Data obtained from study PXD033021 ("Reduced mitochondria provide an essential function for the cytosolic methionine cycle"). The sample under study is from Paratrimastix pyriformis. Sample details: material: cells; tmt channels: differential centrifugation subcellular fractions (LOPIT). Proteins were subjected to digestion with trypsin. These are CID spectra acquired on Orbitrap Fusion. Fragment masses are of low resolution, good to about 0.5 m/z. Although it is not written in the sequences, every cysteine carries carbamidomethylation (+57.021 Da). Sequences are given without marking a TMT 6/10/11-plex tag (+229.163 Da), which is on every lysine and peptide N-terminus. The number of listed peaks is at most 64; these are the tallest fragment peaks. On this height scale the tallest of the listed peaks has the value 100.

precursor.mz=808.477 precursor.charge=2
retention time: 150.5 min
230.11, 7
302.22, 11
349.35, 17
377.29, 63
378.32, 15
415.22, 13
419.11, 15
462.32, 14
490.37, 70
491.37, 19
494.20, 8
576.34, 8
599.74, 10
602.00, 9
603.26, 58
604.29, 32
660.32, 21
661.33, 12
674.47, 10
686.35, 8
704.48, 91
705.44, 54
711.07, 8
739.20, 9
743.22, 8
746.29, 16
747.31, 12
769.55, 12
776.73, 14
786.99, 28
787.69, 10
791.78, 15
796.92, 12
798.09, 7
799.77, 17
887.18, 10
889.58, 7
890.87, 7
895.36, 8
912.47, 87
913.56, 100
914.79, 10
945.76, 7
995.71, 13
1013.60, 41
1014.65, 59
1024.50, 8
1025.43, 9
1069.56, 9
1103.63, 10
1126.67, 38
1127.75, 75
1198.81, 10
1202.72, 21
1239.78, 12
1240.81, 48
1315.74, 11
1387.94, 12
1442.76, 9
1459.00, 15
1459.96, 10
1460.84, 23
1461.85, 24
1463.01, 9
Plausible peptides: {"FIITPPGLELMR": "secure, 99%"}
Formula: C73[13C]4H127N16[15N]O18S
Monoisotopic mass: 1614.9370 Da
Intensity explained: 42%
Cleavages seen: 4 of 11
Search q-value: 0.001
Source protein: Casein kinase II subunit beta (PAPYR_7441, A0ABQ8UD20)
Species: Paratrimastix pyriformis
Precursor neutral mass: 1614.939 Da
Order not fixed by the main ion series: P5-R12
What each peak is: y8 (912.47) | y9 (1013.60) | y10 (1126.67) | y11 (1239.78) | b1 (377.29) | b2 (490.37) | b3 (603.26) | b4 (704.48) | a1 (349.35) | a2 (462.32) | parent-H2O(2+) (799.77) | b1 iso1 (378.32) | b2 iso1 (491.37) | b4 iso1 (705.44)